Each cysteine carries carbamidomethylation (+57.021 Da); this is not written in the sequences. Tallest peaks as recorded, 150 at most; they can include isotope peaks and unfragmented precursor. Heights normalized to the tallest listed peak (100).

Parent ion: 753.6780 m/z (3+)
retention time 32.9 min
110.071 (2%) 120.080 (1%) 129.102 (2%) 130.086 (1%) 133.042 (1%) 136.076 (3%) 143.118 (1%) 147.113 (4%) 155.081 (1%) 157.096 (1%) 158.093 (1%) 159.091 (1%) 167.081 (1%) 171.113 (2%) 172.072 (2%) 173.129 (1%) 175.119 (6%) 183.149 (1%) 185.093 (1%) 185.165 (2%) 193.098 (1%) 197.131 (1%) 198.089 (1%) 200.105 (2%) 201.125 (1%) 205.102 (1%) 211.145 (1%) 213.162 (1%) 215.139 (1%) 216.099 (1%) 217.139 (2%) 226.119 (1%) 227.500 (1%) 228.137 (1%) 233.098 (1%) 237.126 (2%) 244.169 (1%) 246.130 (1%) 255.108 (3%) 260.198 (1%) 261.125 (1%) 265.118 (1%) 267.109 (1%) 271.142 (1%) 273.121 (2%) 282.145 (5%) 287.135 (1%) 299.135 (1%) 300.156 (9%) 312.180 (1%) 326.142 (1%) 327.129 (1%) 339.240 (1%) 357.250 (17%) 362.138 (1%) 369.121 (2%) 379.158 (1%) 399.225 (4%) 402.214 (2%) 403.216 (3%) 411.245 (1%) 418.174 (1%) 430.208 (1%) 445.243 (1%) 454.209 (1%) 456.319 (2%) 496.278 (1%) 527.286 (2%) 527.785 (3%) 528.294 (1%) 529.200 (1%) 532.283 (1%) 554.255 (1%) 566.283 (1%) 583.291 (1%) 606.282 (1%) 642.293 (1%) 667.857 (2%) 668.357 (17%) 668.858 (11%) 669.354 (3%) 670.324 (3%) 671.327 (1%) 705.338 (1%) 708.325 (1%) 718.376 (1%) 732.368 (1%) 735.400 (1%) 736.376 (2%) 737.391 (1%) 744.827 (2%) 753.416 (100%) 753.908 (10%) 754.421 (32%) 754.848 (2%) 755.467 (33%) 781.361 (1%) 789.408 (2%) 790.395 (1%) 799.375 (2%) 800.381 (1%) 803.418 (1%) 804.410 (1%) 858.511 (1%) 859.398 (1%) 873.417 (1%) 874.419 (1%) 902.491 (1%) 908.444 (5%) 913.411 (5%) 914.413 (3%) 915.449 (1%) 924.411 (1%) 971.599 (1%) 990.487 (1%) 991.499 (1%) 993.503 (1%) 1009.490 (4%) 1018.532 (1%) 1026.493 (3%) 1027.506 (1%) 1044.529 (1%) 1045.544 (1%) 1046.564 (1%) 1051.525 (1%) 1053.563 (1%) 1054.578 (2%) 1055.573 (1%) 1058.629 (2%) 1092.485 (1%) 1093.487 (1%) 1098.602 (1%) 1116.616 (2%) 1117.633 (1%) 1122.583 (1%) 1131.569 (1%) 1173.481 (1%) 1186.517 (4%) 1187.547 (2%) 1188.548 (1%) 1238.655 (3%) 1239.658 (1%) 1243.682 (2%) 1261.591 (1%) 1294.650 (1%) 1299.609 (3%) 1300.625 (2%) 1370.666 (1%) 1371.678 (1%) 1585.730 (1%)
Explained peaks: 175.119 [y1 +R], 312.180 [y2 +H], 411.245 [y3 +V], 583.291 [y5 +GD], 670.324 [y6 +S], 799.375 [y7 +E], 913.411 [y8 +N], 1026.493 [y9 +L], 1186.517 [y10 +C], 1299.609 [y11 +L], 1370.666 [y12 +A], 1585.730 [y14 +SQ], 172.072 [b2 +GN], 273.121 [b3 +T], 158.093 [y1-NH3], 781.361 [y7-H2O], 1092.485 [y20-H2O++], 255.108 [b3-H2O], 326.142 [b4-H2O], 327.129 [b4-NH3], 110.071 [immonium H], 133.042 [immonium C(cam)], 671.327 [y6 13C], 800.381 [y7 13C], 914.413 [y8 13C], 1371.678 [y12 13C]
Shortlist:
* GNTAAQMSQALCLNESGDVHR | 99%
Elemental formula: C89H147N31O34S2
Theoretical neutral mass: 2258.0168 Da
Precursor error: -2.1 ppm
Bond coverage: 14 of 20
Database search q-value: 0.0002
Source protein: Serpin B8 (SERPINB8, Q5BIR5)
Protein positions: 48-68
Species: Bos taurus
Measured neutral mass: 2258.012 Da

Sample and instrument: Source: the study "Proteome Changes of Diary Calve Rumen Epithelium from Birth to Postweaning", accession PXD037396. Derived from Bos taurus. The study follows how the rumen epithelium of dairy calves changes in protein make-up from birth to after weaning. Male Holstein calves were sampled at day 0, 30, 60 and 90 of age, five per age. Their rumen epithelium was profiled by label-free shotgun proteomics. Conditions of this sample: strain: Holstein; material: rumen epithelium. enzyme=trypsin. Precursors were fragmented using HCD; instrument: Q Exactive HF.